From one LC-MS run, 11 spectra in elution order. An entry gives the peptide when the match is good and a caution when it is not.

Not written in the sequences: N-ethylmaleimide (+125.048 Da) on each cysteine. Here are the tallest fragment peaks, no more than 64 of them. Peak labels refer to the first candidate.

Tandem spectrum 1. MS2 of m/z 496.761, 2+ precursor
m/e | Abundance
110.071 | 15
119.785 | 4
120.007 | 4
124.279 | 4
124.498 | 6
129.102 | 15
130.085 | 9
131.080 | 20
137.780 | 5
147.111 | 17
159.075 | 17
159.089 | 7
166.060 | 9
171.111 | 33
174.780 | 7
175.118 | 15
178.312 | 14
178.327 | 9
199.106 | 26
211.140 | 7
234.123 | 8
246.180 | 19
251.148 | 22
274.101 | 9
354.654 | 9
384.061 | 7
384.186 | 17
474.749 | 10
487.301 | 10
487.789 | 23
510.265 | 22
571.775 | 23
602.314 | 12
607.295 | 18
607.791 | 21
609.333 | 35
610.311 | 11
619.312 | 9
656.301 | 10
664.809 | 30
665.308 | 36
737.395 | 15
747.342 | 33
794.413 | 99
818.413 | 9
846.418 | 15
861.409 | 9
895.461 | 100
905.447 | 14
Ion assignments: 175.118 = y1+, 510.265 = y4+, 609.333 = y5+, 737.395 = y6+, 794.413 = y7+, 895.461 = y8+, 199.106 = b2+, 384.186 = b4+, 171.111 = a2+, 131.080 = internal-TG-CO, 159.075 = internal-TG
Possible identities:
1. PTGQVTYAR (prob. 99%)

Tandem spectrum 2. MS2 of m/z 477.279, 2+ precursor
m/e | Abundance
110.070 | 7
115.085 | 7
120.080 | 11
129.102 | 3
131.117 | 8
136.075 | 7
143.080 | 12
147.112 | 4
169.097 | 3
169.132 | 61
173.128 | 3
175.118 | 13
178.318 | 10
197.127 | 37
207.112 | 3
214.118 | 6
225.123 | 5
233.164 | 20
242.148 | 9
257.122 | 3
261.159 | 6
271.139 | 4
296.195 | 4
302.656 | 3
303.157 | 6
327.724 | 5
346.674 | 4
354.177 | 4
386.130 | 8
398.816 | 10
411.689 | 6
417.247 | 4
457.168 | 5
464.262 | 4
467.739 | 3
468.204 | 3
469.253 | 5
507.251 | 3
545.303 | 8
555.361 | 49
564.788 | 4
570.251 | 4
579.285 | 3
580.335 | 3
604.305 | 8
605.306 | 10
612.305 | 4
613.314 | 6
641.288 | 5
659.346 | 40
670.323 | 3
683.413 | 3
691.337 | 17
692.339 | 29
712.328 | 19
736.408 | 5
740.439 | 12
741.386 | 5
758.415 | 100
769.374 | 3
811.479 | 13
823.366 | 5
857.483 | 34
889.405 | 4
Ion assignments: 175.118 = y1+, 555.361 = y5+, 683.413 = y6+, 740.439 = y7+, 811.479 = y8+, 143.080 = b2+, 214.118 = b3+, 271.139 = b4+, 115.085 = a2+
Possible identities:
1. AAAGQPALVR (prob. 99%)

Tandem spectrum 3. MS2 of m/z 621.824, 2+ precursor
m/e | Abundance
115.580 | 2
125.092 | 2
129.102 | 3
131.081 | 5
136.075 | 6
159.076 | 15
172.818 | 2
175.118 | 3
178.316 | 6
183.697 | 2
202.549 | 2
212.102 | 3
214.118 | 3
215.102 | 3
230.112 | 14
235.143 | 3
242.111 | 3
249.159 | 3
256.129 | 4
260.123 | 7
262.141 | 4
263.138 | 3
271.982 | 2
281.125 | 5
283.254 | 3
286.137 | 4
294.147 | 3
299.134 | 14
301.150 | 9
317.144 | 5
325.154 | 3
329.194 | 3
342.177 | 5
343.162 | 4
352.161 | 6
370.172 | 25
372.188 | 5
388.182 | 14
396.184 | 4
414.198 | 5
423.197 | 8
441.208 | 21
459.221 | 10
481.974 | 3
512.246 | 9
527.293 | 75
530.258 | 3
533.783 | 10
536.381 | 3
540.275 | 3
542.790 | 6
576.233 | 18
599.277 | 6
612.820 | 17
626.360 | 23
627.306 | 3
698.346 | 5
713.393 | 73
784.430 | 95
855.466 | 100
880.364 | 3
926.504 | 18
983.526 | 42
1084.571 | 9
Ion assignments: 175.118 = y1+, 329.194 = y3+, 527.293 = y5+, 626.360 = y6+, 713.393 = y7+, 784.430 = y8+, 855.466 = y9+, 926.504 = y10+, 983.526 = y11+, 1084.571 = y12+, 542.790 = y12++, 159.076 = b2+, 260.123 = b3+, 317.144 = b4+, 388.182 = b5+, 459.221 = b6+, 530.258 = b7+, 533.783 = y12-H2O++, 242.111 = b3-H2O+, 299.134 = b4-H2O+, 370.172 = b5-H2O+, 441.208 = b6-H2O+, 512.246 = b7-H2O+, 599.277 = b8-H2O+, 698.346 = b9-H2O+, 131.081 = a2+, 612.820 = prec-H2O++, 212.102 = internal-ATG-H2O, 214.118 = internal-AAA, 230.112 = internal-ATG, 256.129 = internal-PTG, 301.150 = internal-ATGA
Possible identities:
1. SATGAAASVPTGPR (prob. 99%)

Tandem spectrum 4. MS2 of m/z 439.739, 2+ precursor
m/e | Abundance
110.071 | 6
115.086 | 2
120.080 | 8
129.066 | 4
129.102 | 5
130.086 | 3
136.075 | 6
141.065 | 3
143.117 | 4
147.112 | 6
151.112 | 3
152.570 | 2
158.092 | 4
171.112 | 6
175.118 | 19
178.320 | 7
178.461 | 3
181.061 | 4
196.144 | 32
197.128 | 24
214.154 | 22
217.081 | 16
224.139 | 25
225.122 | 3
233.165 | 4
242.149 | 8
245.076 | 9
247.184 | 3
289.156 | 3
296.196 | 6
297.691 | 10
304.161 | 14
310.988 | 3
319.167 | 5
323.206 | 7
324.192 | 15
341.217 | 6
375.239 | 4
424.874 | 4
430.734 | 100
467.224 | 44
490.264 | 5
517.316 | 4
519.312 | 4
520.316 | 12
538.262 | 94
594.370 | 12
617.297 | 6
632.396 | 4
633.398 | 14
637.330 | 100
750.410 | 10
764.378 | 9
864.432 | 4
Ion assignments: 175.118 = y1+, 304.161 = y2+, 467.224 = y3+, 538.262 = y4+, 637.330 = y5+, 319.167 = y5++, 750.410 = y6+, 242.149 = b2+, 341.217 = b3+, 158.092 = y1-NH3+, 224.139 = b2-H2O+, 225.122 = b2-NH3+, 323.206 = b3-H2O+, 324.192 = b3-NH3+, 214.154 = a2+, 430.734 = prec-H2O++, 143.117 = internal-VA-CO, 171.112 = internal-VA, 136.075 = immonium Y
Possible identities:
1. QLVAYER (prob. 99%)

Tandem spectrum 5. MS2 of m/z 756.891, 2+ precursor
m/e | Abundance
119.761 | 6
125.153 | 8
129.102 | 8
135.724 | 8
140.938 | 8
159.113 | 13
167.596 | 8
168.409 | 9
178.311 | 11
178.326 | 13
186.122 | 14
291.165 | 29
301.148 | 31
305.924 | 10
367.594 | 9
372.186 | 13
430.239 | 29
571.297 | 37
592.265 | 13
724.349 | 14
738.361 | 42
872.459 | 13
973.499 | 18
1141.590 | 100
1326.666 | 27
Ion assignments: 430.239 = y4+, 872.459 = y9+, 973.499 = y10+, 1141.590 = y12+, 571.297 = y12++, 1326.666 = y14+, 301.148 = b3+, 372.186 = b4+, 159.113 = a2+
Possible identities:
1. SVNAPATNGATVPASR (prob. 90%)

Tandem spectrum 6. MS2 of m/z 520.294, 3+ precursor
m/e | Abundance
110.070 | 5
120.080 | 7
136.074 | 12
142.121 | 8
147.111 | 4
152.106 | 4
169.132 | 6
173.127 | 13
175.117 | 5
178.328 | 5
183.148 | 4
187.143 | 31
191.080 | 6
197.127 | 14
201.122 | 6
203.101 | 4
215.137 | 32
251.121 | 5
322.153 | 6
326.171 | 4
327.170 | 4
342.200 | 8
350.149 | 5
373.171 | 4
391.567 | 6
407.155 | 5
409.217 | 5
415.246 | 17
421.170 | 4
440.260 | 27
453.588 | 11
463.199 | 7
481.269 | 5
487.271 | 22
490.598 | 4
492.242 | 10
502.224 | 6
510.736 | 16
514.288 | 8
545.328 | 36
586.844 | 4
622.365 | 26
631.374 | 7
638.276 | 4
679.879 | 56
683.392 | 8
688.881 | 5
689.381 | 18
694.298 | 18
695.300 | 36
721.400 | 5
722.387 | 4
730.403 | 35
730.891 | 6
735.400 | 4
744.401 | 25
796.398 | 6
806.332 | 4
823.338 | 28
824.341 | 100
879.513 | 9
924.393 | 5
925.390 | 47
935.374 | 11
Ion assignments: 175.117 = y1+, 683.392 = y6+, 342.200 = y6++, 879.513 = y8+, 440.260 = y8++, 545.328 = y10++, 586.844 = y11++, 622.365 = y12++, 415.246 = y12+++, 679.879 = y13++, 453.588 = y13+++, 730.403 = y14++, 487.271 = y14+++, 201.122 = b2+, 721.400 = y14-H2O++, 173.127 = a2+, 514.288 = prec-H2O+++
Possible identities:
1. VTDAT[Dehydrated]PIPVPGTRPR (prob. 90%)

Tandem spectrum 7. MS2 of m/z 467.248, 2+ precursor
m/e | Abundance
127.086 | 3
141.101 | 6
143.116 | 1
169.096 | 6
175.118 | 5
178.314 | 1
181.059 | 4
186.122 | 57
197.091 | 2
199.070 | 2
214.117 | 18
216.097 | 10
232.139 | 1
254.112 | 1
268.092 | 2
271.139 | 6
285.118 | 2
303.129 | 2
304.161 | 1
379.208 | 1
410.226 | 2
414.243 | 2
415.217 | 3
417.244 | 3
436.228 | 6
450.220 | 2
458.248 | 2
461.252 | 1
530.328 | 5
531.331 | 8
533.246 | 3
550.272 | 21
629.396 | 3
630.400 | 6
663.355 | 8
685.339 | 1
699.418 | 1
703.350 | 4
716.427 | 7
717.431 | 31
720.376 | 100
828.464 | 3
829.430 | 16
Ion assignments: 175.118 = y1+, 232.139 = y2+, 379.208 = y3+, 436.228 = y4+, 550.272 = y5+, 663.355 = y6+, 720.376 = y7+, 410.226 = y8++, 214.117 = b2+, 271.139 = b3+, 533.246 = y5-NH3+, 703.350 = y7-NH3+, 197.091 = b2-NH3+, 254.112 = b3-NH3+, 186.122 = a2+
Possible identities:
1. NVGINGFGR (prob. 99%)

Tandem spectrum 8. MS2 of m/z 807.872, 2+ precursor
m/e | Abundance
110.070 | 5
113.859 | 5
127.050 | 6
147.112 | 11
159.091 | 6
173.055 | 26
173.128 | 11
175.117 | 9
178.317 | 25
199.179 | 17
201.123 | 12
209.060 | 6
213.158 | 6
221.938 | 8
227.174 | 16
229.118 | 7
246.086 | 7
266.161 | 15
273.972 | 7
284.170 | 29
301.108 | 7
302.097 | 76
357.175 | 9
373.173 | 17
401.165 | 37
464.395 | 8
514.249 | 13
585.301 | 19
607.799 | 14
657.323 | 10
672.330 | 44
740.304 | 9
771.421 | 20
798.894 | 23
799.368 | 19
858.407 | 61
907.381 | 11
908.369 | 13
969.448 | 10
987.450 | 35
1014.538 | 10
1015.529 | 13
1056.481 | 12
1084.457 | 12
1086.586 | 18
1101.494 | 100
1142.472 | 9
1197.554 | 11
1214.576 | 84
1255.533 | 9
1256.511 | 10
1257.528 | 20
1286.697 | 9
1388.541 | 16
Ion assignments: 147.112 = y1+, 284.170 = y2+, 585.301 = y5+, 672.330 = y6+, 858.407 = y7+, 987.450 = y8+, 1101.494 = y9+, 1214.576 = y10+, 607.799 = y10++, 657.323 = y11++, 173.055 = b2+, 302.097 = b3+, 401.165 = b4+, 514.249 = b5+, 266.161 = y2-H2O+, 969.448 = y8-H2O+, 1084.457 = y9-NH3+, 1197.554 = y10-NH3+, 740.304 = b7-NH3+, 373.173 = a4+, 201.123 = internal-EV-CO, 213.158 = internal-VL, 229.118 = internal-EV, 357.175 = internal-LNE, 110.070 = immonium H, 159.091 = immonium W
Possible identities:
1. GDEVLNEWSSDVHK (prob. 99%)

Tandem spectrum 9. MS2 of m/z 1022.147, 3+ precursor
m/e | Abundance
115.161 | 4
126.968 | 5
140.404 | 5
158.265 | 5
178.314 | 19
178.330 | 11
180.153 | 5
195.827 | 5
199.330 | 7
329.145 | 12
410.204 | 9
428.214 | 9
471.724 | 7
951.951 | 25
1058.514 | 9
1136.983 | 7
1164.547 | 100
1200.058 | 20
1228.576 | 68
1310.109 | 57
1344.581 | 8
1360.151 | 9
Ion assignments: 951.951 = y16++, 1058.514 = y18++, 1164.547 = y20++, 1200.058 = y21++, 1228.576 = y22++, 1310.109 = y23++, 329.145 = b4-H2O+, 428.214 = b5-H2O+
Possible identities:
1. SSATVYGAPDNVPISESSPLRPESCYGR (prob. 60%)

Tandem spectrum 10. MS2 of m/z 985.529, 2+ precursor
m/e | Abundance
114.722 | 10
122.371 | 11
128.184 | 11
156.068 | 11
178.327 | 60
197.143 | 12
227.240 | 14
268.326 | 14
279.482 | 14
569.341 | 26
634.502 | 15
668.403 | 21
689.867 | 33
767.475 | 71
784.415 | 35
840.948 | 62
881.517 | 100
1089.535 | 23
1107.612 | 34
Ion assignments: 1089.535 = y11+, 569.341 = b5+, 668.403 = b6+, 767.475 = b7+, 881.517 = b8+, 1107.612 = b10+, 784.415 = b15++, 840.948 = b16++, 689.867 = b13-H2O++
Possible identities:
1. VREALVVNPESTTGNILAS (prob. 90%)

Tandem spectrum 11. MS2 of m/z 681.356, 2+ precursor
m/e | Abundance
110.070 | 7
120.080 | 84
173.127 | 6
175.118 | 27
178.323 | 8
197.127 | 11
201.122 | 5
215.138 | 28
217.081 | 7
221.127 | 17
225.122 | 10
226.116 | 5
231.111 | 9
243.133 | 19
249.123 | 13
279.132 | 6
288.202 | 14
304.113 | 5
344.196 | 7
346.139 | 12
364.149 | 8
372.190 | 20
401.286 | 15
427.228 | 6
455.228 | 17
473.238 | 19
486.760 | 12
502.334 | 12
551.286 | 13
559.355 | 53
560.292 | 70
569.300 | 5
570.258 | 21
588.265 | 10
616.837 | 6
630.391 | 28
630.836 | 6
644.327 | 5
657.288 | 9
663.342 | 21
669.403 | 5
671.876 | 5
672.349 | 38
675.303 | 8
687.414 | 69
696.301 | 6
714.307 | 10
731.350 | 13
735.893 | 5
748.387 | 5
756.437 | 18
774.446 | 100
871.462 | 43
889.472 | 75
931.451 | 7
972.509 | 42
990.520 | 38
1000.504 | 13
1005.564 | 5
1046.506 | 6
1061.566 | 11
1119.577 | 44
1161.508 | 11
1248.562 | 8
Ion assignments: 175.118 = y1+, 288.202 = y2+, 401.286 = y3+, 502.334 = y4+, 559.355 = y5+, 630.391 = y6+, 687.414 = y7+, 774.446 = y8+, 889.472 = y9+, 972.509 = y10+, 486.760 = y10++, 1119.577 = y11+, 560.292 = y11++, 616.837 = y12++, 243.133 = b2+, 473.238 = b4+, 588.265 = b5+, 675.303 = b6+, 669.403 = y7-H2O+, 756.437 = y8-H2O+, 871.462 = y9-H2O+, 551.286 = y11-H2O++, 225.122 = b2-H2O+, 372.190 = b3-H2O+, 455.228 = b4-H2O+, 570.258 = b5-H2O+, 657.288 = b6-H2O+, 714.307 = b7-H2O+, 215.138 = a2+, 672.349 = prec-H2O++, 231.111 = internal-FT[Dehydrated], 344.196 = internal-LFT[Dehydrated], 346.139 = internal-FT[Dehydrated]D, 120.080 = immonium F
Possible identities:
1. ELFT[Dehydrated]DSGAGTLLR (prob. 90%)

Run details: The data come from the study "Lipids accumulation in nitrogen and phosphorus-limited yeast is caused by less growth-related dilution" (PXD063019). Organisms in this study: Yarrowia lipolytica and Rhodotorula toruloides. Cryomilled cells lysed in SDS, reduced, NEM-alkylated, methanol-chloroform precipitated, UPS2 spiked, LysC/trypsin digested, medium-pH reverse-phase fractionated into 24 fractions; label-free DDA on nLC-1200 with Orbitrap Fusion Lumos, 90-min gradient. Sample details: strain: IFO0880; material: cells; method: label-free data-dependent acquisition, Orbitrap Fusion Lumos. The peptides result from digestion with trypsin. Note that fragmentation was by HCD.